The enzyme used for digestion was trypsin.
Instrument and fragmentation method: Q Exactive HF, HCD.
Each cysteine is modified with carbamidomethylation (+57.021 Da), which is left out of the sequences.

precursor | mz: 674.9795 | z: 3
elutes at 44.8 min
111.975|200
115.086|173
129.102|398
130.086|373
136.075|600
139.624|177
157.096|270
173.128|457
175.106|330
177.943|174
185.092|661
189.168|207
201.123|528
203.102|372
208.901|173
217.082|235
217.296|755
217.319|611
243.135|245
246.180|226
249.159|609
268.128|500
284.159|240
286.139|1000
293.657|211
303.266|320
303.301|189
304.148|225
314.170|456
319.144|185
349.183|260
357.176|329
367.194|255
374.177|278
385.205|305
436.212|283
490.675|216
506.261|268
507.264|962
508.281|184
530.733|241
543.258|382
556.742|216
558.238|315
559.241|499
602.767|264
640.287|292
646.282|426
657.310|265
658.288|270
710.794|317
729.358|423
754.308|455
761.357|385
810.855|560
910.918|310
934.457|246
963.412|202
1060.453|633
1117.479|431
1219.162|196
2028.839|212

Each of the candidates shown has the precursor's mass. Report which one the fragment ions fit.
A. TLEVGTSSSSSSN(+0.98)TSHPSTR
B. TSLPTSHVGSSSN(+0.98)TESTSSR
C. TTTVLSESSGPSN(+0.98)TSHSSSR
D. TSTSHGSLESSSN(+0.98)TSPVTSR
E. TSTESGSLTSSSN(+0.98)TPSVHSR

Best fit: C
Totals of matched b and y ions: 0 for A, 1 for B, 16 for C, 1 for D and 0 for E.

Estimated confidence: 98%
Ion assignments: 175.106 = a2 | 185.092 = b2-H2O | 203.102 = b2 | 286.139 = b3-H2O | 304.148 = b3 | 349.183 = y3 | 385.205 = b4-H2O | 436.212 = y4 | 530.733 = y10²⁺ | 559.241 = y11²⁺ | 602.767 = y12²⁺ | 646.282 = y13²⁺ | 710.794 = y14²⁺ | 754.308 = y15²⁺ | 761.357 = y7 | 810.855 = y16²⁺ | 910.918 = y18²⁺ | 963.412 = y9 | 1060.453 = y10 | 1117.479 = y11